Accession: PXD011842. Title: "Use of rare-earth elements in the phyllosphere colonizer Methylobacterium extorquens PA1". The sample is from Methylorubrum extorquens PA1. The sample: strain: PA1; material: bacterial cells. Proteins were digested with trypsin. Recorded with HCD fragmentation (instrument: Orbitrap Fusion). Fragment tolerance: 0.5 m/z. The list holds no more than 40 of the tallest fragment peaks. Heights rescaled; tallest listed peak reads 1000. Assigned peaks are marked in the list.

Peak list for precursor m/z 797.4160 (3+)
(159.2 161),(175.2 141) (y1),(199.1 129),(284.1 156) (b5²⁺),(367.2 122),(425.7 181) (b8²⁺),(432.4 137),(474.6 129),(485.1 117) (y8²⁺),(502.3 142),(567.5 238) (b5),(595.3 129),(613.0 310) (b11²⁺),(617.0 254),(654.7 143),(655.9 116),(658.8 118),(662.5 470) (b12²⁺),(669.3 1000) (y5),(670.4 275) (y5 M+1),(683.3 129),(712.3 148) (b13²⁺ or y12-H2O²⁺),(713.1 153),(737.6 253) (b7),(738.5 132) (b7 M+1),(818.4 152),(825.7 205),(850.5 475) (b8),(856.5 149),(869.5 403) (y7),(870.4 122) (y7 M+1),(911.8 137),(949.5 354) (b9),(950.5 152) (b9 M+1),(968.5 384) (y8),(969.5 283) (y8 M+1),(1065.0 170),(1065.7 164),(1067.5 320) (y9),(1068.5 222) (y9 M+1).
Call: DVRVPGILVDC[+57.0215]VVVAEPEMHR (99%)
Formula: C103H172N30O31S2 | Calculated monoisotopic mass: 2389.2246 Da | Mass error: +0.6 ppm | Share of listed intensity explained: 68% | Cleavages seen: 10 of 20 | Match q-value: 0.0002 | Measured neutral mass: 2389.226 Da | Order not shown by the fragments: D1-P5, G6-I7, D10-C11, A15-E16, P17-H20